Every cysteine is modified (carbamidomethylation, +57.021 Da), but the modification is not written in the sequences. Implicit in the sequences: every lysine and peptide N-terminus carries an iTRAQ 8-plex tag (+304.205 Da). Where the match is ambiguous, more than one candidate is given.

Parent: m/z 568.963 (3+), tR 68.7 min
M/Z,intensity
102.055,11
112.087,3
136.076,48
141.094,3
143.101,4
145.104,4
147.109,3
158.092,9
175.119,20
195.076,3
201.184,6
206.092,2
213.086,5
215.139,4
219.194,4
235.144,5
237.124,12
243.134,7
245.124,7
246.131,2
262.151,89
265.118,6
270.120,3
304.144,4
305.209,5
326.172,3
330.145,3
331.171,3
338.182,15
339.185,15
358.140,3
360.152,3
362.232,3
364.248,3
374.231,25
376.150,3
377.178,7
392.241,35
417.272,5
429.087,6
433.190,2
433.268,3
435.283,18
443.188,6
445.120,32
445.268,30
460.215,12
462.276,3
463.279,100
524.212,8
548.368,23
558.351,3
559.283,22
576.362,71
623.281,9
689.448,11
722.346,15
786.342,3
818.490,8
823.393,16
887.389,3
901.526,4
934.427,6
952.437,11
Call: SAIIETYVM[Oxidation]DSR - 0.99
Elemental formula: C66[13C]7H121N18[15N]O25S | Intensity explained: 78% | Cleavages seen: 11 of 11 | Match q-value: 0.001 | Protein: GRIP1-associated protein 1 (Gripap1, Q9JHZ4) | Location: 743-754 | Order not fixed by the main ion series: none
Explained peaks: 102.055 is imm. E | 112.087 is imm. R-NH3 | 136.076 is imm. Y | 158.092 is y1-NH3 | 175.119 is y1 | 215.139 is internal IE-CO | 237.124 is internal TY-CO | 243.134 is internal IE | 245.124 is y2-NH3 | 246.131 is y2-NH3 iso1 | 262.151 is y2 | 265.118 is internal TY | 305.209 is whole tag | 360.152 is y3-NH3 | 364.248 is a1 | 377.178 is y3 | 392.241 is b1 | 435.283 is a2 | 445.268 is b2-H2O | 460.215 is y4-CH4SO | 463.279 is b2 | 524.212 is y4 | 548.368 is a3 | 558.351 is b3-H2O | 559.283 is y5-CH4SO | 576.362 is b3 | 623.281 is y5 | 689.448 is b4 | 722.346 is y6-CH4SO | 786.342 is y6 | 818.490 is b5 | 823.393 is y7-CH4SO | 887.389 is y7 | 901.526 is b6-H2O | 952.437 is y8-CH4SO

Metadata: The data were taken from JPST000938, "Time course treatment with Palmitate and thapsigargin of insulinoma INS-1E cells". Material from Rattus rattus was analysed. Rat INS-1E insulinoma cells were treated with palmitate or thapsigargin over a time course (0, 4, 16, 24 h) in biological duplicate, each set labelled with iTRAQ 8-plex. The study maps the beta-cell proteome response to lipotoxicity and ER stress. Cleavage enzyme: trypsin. How were the spectra acquired? On LTQ Orbitrap Velos, using HCD.